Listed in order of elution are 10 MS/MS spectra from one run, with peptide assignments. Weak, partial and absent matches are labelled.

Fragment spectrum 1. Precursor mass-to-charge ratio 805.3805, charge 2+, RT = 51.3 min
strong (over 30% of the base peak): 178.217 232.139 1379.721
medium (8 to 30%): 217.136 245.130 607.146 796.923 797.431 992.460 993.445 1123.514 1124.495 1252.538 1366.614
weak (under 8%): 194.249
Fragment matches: b2 at 245.130, y10 at 1252.538, y8 at 992.460, a2 at 217.136, y9 at 1123.514
Matches:
* LMIEMDGTENK[GG]SK	85%
* LMIEMDGTENKSK[GG]	5%
Mods: a diglycine remnant of ubiquitin on K11
Protein's organism: Homo sapiens

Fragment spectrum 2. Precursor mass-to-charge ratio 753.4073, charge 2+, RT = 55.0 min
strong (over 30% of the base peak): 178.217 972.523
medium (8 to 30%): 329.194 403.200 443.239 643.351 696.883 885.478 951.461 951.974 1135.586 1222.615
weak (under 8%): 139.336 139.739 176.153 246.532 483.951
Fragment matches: y8 at 972.523, y3 at 329.194, y10 at 1222.615, y9 at 1135.586, y6 at 643.351, y4 at 443.239, y7 at 885.478
Matches:
* LGLSYSK[GG]SLNPGR	99%
Mods: a diglycine remnant of ubiquitin on K7
Protein's organism: Homo sapiens

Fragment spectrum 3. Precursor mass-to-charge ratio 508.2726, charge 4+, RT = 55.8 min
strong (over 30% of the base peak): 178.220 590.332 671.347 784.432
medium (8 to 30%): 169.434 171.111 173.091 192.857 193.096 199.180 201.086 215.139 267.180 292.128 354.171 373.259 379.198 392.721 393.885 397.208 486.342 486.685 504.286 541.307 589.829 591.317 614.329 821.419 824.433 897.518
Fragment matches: y7 at 671.347, y8 at 784.432, y9 at 897.518, y6 at 614.329, b4-H2O at 397.208, b7-H2O at 824.433, a2 at 173.091, y10-H2O++ at 504.286, b2 at 201.086, y8++ at 392.721, internal IG at 171.111, internal LT at 215.139, internal YQ at 292.128
Matches:
* EALTK[GG]QGYQLIGSHSGVK	90%
Mods: a diglycine remnant of ubiquitin on K5
Protein's organism: Homo sapiens

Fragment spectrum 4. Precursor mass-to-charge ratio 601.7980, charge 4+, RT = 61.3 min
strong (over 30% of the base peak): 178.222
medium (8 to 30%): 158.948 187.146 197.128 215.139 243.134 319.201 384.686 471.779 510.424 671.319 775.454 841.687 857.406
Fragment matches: y5 at 671.319, y6++ at 384.686, y3++ at 243.134
Matches:
* TQK[GG]TPPGLQHEYAAPADYFR	60%
* anything else	40%

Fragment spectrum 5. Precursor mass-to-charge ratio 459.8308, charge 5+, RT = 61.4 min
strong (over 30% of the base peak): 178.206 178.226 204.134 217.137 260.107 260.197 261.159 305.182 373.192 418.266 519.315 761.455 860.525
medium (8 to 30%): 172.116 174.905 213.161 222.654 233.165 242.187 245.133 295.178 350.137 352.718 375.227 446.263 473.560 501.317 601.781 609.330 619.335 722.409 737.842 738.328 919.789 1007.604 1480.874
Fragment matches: y2 at 260.197, a2 at 217.137, y5 at 609.330, internal YAD at 350.137, y6 at 722.409, b11++ at 737.842, y4 at 446.263, y3 at 375.227, y2-H2O at 242.187, b2 at 245.133, y12+++ at 473.560
Matches:
* MLK[GG]DKFNEC[Carbamidomethyl]GHVLYADIK	50%
* MLKDK[GG]FNEC[Carbamidomethyl]GHVLYADIK	35%
Protein's organism: Homo sapiens

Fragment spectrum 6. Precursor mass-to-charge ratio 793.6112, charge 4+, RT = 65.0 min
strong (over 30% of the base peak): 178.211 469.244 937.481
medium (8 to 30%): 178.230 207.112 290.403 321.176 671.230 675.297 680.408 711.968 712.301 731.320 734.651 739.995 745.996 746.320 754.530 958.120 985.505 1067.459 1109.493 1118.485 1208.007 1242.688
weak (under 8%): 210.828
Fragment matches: y8 at 937.481, y8++ at 469.244, b17++ at 1067.459, b17+++ iso1 at 712.301, y6 at 680.408, y3 at 321.176, b17+++ at 711.968, a2 at 207.112
Matches:
* SFAHC[Carbamidomethyl]ASVYK[GG]HHYMDGQTPC[Carbamidomethyl]LFVSSK	60%
* anything else	40%

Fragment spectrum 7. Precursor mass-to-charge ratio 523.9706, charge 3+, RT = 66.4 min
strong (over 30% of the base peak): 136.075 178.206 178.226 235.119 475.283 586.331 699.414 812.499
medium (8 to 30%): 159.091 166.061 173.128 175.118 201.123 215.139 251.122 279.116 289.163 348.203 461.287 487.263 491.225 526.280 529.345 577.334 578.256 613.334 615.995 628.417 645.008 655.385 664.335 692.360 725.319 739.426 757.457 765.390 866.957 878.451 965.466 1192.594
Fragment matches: y5 at 628.417, y4 at 529.345, y6 at 757.457, y1 at 175.118, a2 at 215.139, b4 at 613.334, y10-H2O++ at 655.385
Matches:
* ELQK[GG]SIEVQLLR	90%
Mods: a diglycine remnant of ubiquitin on K4
Protein's organism: Homo sapiens

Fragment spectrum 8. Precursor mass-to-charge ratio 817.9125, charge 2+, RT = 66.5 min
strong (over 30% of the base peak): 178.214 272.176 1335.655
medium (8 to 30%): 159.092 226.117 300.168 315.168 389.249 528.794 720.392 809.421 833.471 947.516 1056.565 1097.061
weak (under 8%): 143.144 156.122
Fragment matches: a2 at 272.176, y10 at 1335.655, y7 at 947.516, y5 at 720.392, y2 at 389.249, Imm-W at 159.092, y6 at 833.471, b2 at 300.168
Matches:
* WISDWNLTTEK[GG]K	80%
* WISDWNLTTEKK[GG]	10%
Protein's organism: Homo sapiens

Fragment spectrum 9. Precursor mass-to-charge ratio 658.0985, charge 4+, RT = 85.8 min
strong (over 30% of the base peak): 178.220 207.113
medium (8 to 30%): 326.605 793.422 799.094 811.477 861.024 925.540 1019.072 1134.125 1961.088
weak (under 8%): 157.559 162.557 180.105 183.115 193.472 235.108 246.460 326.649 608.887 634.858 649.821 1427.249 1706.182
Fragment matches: a2 at 207.113, y15++ at 925.540, y13++ at 811.477, y14++ at 861.024, y19+++ at 799.094, y11++ at 608.887, b2 at 235.108
Matches:
* SFMNNWEVYK[GG]LLAHVRPPVSK	85%
* SFMNNWEVYKLLAHVRPPVSK[GG]	5%
Mods: a diglycine remnant of ubiquitin on K10
Protein's organism: Homo sapiens

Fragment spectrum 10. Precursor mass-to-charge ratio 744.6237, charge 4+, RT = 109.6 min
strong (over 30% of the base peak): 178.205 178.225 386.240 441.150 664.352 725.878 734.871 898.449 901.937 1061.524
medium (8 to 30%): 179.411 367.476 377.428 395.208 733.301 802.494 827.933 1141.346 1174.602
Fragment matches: y8 at 898.449, y4 at 386.240, y6 at 664.352, y9 at 1061.524, b13-H2O++ at 725.878, b13++ at 734.871, y10 at 1174.602, internal EHK at 395.208, b15++ at 827.933
Matches:
* TEHKLEITMLSQGVSM[Oxidation]LYSFFMPAAK	85%
* anything else	15%
Mods: oxidation on M16
Protein's organism: Homo sapiens

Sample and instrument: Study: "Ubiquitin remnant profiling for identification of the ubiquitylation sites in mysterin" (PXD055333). Organism: Homo sapiens. The sample: strain: HEK293T; material: cells; genotype: mysterin RING finger mutant (H4014N) overexpression; extract: K-ε-GG ubiquitin remnant peptide enrichment. Enzyme: trypsin. For these measurements the instrument was Orbitrap Fusion Lumos and fragmentation was done by HCD.